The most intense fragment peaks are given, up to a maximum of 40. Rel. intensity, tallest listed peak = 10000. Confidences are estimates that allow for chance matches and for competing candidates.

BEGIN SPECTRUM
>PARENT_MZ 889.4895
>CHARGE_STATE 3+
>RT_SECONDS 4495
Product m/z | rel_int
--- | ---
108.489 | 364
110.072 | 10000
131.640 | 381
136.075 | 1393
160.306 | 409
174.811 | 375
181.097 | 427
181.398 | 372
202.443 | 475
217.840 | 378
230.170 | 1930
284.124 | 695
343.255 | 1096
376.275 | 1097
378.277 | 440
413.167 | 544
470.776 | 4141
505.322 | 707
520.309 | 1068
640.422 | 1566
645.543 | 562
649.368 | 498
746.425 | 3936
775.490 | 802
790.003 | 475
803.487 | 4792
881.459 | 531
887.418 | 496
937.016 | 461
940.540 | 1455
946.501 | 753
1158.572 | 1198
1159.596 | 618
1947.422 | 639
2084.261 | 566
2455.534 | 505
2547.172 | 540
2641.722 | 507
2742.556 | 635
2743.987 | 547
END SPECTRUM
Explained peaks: y1 +K[TMT6plex] = 376.28, y2 +E = 505.32, y4 +GS = 649.37, y5 +P = 746.43, y7 +AE = 946.50, y9 +PD = 1158.57, b1 +[TMT6plex]-L = 343.26, b4 +PSL = 640.42, b5 +Y = 803.49, b6 +H = 940.54, b6^2 = 470.78, b7^2 +V = 520.31, a5 = 775.49, internal PDA = 284.12, internal PDAE = 413.17, imm. H = 110.07, imm. Y = 136.08, cleaved tag = 230.17
Top candidate: [TMT6plex]-LPSLYHVLGPTTPDAEPGSEK[TMT6plex] (confidence 99%)
PTMs: a TMT 6/10/11-plex tag on the N-terminus and a TMT 6/10/11-plex tag on K21; Precursor error: +3.7 ppm; Backbone bonds with an ion: 11 of 20; Observed mass: 2665.447 Da

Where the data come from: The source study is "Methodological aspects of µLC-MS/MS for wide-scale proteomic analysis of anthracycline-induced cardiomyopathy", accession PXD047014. The sample analysed here came from Oryctolagus cuniculus. Sample details: strain: New Zealand White; material: left ventricular myocardium; tmt channels: daunorubicin-treated and saline control, 3 animals each. Digestion: trypsin. Which instrument and fragmentation? Q Exactive and HCD.